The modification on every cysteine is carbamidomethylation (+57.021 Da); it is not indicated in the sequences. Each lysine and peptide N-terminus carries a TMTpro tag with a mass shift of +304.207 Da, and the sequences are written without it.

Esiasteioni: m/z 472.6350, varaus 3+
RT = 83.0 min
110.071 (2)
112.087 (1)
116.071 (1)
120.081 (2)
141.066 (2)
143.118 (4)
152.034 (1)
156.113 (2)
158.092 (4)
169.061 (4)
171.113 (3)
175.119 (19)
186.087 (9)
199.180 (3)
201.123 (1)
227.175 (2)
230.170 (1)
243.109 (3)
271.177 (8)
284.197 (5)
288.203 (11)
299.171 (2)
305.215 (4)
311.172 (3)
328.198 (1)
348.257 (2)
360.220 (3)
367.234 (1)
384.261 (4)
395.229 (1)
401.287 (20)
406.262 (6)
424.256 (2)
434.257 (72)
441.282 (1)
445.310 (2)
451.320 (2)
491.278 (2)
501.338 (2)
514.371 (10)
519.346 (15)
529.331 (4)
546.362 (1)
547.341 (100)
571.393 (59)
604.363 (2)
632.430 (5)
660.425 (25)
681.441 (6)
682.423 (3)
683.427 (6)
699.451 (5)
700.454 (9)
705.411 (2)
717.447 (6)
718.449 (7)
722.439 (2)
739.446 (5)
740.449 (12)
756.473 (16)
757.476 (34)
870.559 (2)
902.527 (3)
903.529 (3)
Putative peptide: ELLGQGLLLR (0.99)
Formula: C58[13C]7H115N15[15N]2O17
Monoisotopic mass: 1414.8832 Da
Cleavages seen: 9 of 9
Neutral mass: 1414.883 Da
Stretches of unproven order: none
Peak labels:
112.087	Imm-R-NH3
143.118	int(LG-CO)
158.092	y1-NH3
171.113	int(LG)
175.119	y1
186.087	int(GQ)
199.180	int(LL-CO)
227.175	int(LL)
243.109	int(GQG)
271.177	y2-NH3
284.197	int(LLG)
288.203	y2
299.171	int(LGQ)
305.215	tag ion
384.261	y3-NH3
401.287	y3
406.262	a1
434.257	b1
514.371	y4
519.346	a2
529.331	b2-H2O
547.341	b2
571.393	y5
632.430	a3
660.425	b3
682.423	y6-NH3
699.451	y6
717.447	b4
739.446	y7-NH3
756.473	y7
902.527	b6

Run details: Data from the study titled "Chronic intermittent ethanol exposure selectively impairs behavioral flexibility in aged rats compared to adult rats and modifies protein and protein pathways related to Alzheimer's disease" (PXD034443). Biological source: Rattus norvegicus. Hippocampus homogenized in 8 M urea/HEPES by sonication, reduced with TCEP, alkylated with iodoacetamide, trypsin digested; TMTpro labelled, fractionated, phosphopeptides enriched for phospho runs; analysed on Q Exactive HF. Conditions of this sample: material: hippocampus; time: aged (70 weeks old at start); tmt mix: ethanol gavage and water gavage rats; fraction: 14. Protease for the digest: trypsin. The mass spectrometer used for acquisition was Q Exactive HF.